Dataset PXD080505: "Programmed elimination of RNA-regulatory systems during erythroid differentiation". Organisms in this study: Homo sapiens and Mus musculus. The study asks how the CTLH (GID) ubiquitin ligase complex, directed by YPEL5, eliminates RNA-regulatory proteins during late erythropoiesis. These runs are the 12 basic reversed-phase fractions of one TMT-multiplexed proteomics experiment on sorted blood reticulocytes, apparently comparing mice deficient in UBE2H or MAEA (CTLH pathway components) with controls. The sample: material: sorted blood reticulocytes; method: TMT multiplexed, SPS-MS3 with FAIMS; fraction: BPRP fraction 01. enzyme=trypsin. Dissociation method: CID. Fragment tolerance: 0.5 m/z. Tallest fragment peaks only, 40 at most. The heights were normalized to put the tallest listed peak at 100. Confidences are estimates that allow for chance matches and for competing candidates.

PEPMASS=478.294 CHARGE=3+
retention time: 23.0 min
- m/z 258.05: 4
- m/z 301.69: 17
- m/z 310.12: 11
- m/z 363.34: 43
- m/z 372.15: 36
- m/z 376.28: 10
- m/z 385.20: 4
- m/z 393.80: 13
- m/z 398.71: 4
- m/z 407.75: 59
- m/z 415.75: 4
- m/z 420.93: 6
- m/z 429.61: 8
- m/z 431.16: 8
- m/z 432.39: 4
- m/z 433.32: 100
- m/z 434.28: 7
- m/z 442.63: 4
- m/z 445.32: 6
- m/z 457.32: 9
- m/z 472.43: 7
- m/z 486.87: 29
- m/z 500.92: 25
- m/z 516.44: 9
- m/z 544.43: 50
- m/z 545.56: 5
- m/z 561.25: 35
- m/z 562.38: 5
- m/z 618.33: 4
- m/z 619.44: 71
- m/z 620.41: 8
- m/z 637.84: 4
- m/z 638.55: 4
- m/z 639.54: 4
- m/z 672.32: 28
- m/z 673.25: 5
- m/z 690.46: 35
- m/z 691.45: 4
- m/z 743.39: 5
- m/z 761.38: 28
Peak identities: 376.28 = y1 | 433.32 = y2 | 619.44 = y3 | 310.12 = y3++ | 690.46 = y4 | 761.38 = y5 | 672.32 = b4 | 743.39 = b5 | 372.15 = b5++ | 407.75 = b6++ | 500.92 = b7++ | 363.34 = b5-H2O++ | 434.28 = y2 isotope | 620.41 = y3 isotope | 673.25 = b4 isotope | 691.45 = y4 isotope
Proposed sequence: SNIK(tmt)AAWGK(tmt)
Assignment confidence: 99%
Mods: a TMT 6/10/11-plex tag on K4 and a TMT 6/10/11-plex tag on K9; Chemical formula: C60[13C]8H111N15[15N]2O16; Calculated monoisotopic mass: 1431.8604 Da; Intensity explained: 66%; Bonds covered: 5 of 8; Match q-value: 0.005; Observed mass: 1431.860 Da